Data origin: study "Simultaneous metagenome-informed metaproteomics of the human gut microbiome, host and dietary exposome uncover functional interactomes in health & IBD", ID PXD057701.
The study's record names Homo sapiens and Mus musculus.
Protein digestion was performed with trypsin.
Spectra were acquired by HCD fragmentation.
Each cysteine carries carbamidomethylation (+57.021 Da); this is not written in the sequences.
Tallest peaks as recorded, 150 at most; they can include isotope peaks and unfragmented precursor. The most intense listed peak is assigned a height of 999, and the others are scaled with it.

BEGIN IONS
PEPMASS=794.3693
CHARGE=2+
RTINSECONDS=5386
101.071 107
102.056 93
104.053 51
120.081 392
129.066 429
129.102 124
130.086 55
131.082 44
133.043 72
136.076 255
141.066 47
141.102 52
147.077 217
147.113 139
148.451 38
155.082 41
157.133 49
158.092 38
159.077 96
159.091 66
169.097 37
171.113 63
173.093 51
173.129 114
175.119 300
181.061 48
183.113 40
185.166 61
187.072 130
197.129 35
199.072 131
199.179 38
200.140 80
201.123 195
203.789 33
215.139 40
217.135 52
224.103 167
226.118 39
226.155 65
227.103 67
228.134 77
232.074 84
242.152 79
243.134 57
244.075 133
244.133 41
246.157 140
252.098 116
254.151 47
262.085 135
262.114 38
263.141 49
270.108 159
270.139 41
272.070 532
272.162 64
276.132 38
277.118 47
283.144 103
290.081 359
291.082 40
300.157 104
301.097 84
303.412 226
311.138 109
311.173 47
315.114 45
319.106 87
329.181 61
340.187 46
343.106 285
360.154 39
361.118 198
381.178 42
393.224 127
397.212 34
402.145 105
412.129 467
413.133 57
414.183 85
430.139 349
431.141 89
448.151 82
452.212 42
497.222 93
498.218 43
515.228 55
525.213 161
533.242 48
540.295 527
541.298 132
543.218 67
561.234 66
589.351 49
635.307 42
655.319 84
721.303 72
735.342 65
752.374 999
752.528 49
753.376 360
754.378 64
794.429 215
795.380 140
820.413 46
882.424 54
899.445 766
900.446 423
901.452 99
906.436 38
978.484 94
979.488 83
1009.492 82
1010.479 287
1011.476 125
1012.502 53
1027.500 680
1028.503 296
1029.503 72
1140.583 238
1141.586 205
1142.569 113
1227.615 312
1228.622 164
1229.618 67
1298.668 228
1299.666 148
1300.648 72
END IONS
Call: ECASLQFPDFFAR, probability 99%
Mods: only the fixed ones; Calculated mass: 1586.7188 Da; Precursor error: +3.3 ppm; Explained intensity: 62%; Backbone bonds with an ion: 11 of 12; Source protein: Myeloblastin (Prtn3, Q61096); Neutral mass: 1586.724 Da
Fragment annotation: 175.119 y1, 246.157 y2, 393.224 y3, 540.295 y4, 655.319 y5, 752.374 y6, 899.445 y7, 1027.500 y8, 1140.583 y9, 1227.615 y10, 290.081 b2, 361.118 b3, 448.151 b4, 561.234 b5, 158.092 y1-NH3, 735.342 y6-NH3, 882.424 y7-NH3, 1009.492 y8-H2O, 1010.479 y8-NH3, 272.070 b2-H2O, 343.106 b3-H2O, 430.139 b4-H2O, 543.218 b5-H2O, 102.056 a1, 262.085 a2, 533.242 a5, 131.082 internal-AS-CO, 141.066 internal-AS-H2O, 159.077 internal-AS, 173.129 internal-SL-CO, 183.113 internal-SL-H2O, 201.123 internal-SL, 232.074 internal-CA, 242.152 internal-LQ, 254.151 internal-ASL-H2O, 272.162 internal-ASL, 301.097 internal-CAS-H2O, 311.173 internal-SLQ-H2O, 319.106 internal-CAS, 329.181 internal-SLQ, 360.154 internal-FPD, 101.071 imm(Q), 120.081 imm(F), 133.043 imm(C(cam)), 291.082 b2 M+1, 431.141 b4-H2O M+1, 541.298 y4 M+1, 753.376 y6 M+1, 754.378 y6 M+2, 900.446 y7 M+1, 901.452 y7 M+2, 1011.476 y8-NH3 M+1, 1028.503 y8 M+1, 1029.503 y8 M+2, 1141.586 y9 M+1, 1228.622 y10 M+1, 1229.618 y10 M+2